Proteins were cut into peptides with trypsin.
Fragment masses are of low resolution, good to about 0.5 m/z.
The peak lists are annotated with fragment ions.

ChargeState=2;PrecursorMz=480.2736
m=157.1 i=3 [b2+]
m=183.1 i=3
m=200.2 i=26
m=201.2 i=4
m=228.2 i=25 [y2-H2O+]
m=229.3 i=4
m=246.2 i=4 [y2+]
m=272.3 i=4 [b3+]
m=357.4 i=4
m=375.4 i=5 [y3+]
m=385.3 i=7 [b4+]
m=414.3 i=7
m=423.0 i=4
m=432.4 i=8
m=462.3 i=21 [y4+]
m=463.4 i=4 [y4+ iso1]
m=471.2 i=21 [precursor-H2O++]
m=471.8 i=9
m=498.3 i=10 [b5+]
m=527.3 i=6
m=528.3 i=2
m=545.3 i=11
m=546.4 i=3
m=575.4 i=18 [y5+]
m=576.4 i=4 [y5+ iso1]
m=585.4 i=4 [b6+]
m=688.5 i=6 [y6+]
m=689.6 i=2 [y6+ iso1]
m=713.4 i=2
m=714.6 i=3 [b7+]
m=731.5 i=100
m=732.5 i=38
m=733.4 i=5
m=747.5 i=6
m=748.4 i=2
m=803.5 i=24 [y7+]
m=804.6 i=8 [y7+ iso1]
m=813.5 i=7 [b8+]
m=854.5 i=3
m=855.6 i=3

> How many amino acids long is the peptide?
The peptide is 9 residues long.

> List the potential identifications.
GVDILSEVK, high, 99%

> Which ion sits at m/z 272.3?
You are looking at b3+ at m/z 272.3, which corresponds to the first 3 residues (GVD), charge 1+.

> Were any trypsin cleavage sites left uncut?
No site was missed.

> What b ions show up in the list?
b2, b3, b4, b5, b6, b7 and b8.

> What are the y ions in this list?
y2, y3, y4, y5, y6 and y7.